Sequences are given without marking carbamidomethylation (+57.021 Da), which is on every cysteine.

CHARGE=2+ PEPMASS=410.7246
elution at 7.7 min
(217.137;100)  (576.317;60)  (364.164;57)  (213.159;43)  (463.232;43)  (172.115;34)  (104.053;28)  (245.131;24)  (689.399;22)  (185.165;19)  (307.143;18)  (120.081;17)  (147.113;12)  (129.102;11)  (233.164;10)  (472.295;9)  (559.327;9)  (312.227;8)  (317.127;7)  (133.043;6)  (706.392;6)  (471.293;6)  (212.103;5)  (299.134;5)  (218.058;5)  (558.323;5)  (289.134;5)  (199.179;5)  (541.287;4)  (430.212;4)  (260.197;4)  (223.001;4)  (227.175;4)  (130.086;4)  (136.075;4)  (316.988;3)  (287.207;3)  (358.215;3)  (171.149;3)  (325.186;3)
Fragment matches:
- y1 +K, 147.113
- y2 +C, 307.143
- y3 +G, 364.164
- y4 +V, 463.232
- y5 +L, 576.317
- y6 +L, 689.399
- b2 +ML, 245.131
- b3 +L, 358.215
- y1-H2O, 129.102
- y1-NH3, 130.086
- y2-H2O, 289.134
- a2, 217.137
- LV-CO internal, 185.165
- LL-CO internal, 199.179
- LV internal, 213.159
- GC internal, 218.058
- LL internal, 227.175
- VGC internal, 317.127
- LVGC internal, 430.212
- immonium M, 104.053
- immonium C(cam), 133.043
Peptide: MLLVGCK [99%]
Formula: C35H65N9O9S2
Monoisotopic mass: 819.4347 Da
Bonds covered: 6 of 6
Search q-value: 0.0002
Observed mass: 819.435 Da
Residues whose order the peaks leave open: none

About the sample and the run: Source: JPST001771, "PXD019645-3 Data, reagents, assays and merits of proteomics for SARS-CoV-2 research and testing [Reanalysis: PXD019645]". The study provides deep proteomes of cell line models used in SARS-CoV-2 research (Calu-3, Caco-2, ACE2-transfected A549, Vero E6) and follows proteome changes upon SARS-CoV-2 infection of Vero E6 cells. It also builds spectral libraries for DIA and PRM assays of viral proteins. Sample details: material: cells. The enzyme used for digestion was trypsin. Spectra were acquired on Orbitrap Fusion Lumos.